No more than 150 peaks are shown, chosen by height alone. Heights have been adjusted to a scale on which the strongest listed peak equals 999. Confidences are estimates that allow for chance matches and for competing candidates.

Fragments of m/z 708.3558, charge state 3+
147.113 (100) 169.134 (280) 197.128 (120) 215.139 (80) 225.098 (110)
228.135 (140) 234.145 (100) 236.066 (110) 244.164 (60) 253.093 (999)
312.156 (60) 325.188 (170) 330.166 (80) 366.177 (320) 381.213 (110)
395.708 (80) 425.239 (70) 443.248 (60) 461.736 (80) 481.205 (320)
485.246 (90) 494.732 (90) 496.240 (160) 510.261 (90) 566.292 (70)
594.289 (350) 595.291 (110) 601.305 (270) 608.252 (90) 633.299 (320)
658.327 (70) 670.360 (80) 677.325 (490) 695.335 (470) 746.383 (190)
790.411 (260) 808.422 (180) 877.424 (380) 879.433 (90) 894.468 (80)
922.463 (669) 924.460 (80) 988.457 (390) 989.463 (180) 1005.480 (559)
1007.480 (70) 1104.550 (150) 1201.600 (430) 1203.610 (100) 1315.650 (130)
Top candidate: DHIDITINPVQMLHDFSK [firm]
Mods: none
Molecular formula: C94H147N25O29S
Mass error: -2.9 ppm
Share of listed intensity explained: 92%
Protein: Disintegrin and metalloproteinase domain-containing protein 23 (Adam23, Q9R1V7)
Position in protein: 354-371
Organism: Mus musculus
Order not fixed by the main ion series: D1-H2
Fragment ions: y1 = 147.113 | int. PV-CO = 169.134 | int. PV = 197.128 | int. IT = 215.139 | a2 = 225.098 | int. IN = 228.135 | y2 = 234.145 | b2 = 253.093 | int. DIT-H2O = 312.156 | int. INP = 325.188 | int. DIT = 330.166 | b3 = 366.177 | y3 = 381.213 | b7-H2O²⁺ = 395.708 | int. IDIT = 443.248 | b8²⁺ = 461.736 | b4 = 481.205 | y8-NH3²⁺ = 494.732 | y4 = 496.240 | b9²⁺ = 510.261 | a5 = 566.292 | b5 = 594.289 | b5 M+1 = 595.291 | y10²⁺ = 601.305 | y5 = 633.299 | y11²⁺ = 658.327 | b6-H2O = 677.325 | b6 = 695.335 | y6 = 746.383 | b7-H2O = 790.411 | b7 = 808.422 | y7 = 877.424 | a8 = 894.468 | b8 = 922.463 | y8-NH3 = 988.457 | y8-NH3 M+1 = 989.463 | y8 = 1005.480 | y9 = 1104.550 | y10 = 1201.600 | y11 = 1315.650

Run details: The sample material stems from Mus musculus. Experimental condition: material: brain. The protein sample was treated with trypsin for digestion. The mass spectrometer used for acquisition was Q Exactive.